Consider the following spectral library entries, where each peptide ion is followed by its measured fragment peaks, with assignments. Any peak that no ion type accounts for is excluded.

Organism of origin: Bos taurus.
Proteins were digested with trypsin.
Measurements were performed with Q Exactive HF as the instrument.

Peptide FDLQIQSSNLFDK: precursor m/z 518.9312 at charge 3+
[120.081] 100 "immonium F"
[129.102] 21 "y1-H2O"
[130.087] 10 "y1-NH3"
[147.113] 17 "y1"
[235.106] 10 "a2"
[263.102] 13 "b2"
[376.187] 14 "b3"
[409.206] 16 "y3"
[504.243] 27 "b4"
[810.396] 36 "y7"
[921.436] 10 "y8-NH3"
Certainty: 0.99